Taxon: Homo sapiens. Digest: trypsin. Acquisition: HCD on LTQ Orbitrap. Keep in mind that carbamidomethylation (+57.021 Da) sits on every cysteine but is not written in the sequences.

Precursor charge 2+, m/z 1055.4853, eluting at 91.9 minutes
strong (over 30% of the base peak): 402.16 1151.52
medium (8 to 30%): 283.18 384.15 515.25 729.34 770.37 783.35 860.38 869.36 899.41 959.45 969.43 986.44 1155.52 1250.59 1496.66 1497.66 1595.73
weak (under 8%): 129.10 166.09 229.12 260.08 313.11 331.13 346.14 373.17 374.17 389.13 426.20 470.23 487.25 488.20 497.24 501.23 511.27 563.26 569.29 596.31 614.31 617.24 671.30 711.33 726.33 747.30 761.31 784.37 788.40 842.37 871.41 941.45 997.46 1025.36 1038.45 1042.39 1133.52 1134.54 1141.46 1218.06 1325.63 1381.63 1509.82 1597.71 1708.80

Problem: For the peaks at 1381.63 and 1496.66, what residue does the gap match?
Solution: The difference is 115.03, which corresponds to aspartate (D), residue mass 115.03.

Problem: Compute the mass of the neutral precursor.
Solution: 2108.956 Da, found by subtracting 1.00728 from the m/z and multiplying the difference by 2.

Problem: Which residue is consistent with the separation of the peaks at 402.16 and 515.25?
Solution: Spacing 113.09 -> leucine or isoleucine (L/I), residue mass 113.08.

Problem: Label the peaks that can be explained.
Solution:
* 166.09 = y1
* 869.36 = y7
* 997.46 = y8
* 1151.52 = y10
* 1250.59 = y11
* 1381.63 = y12
* 1496.66 = y13
* 1595.73 = y14
* 1708.80 = y15
* 260.08 = b3
* 331.13 = b4
* 402.16 = b5
* 515.25 = b6
* 614.31 = b7
* 729.34 = b8
* 860.38 = b9
* 959.45 = b10
* 1133.52 = y10-H2O
* 313.11 = b4-H2O
* 384.15 = b5-H2O
* 497.24 = b6-H2O
* 596.31 = b7-H2O
* 711.33 = b8-H2O
* 842.37 = b9-H2O
* 941.45 = b10-H2O
* 374.17 = a5
* 487.25 = a6
* 229.12 = int VE
* 283.18 = int PGK
* 346.14 = int VDM
* 389.13 = int PMC
* 488.20 = int PMCV
* 511.27 = int PGKPM
* 617.24 = int PMCVE
* 671.30 = int PGKPMC
* 1497.66 = y13 13C

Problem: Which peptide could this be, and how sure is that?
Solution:
1) SGDAAIVDMVPGKPMCVESF: 99%

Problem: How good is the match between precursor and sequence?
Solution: The expected m/z is 1055.4863, making the error -1.0 ppm.

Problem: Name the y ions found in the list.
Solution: y1, y7, y8, y10, y11, y12, y13, y14 and y15.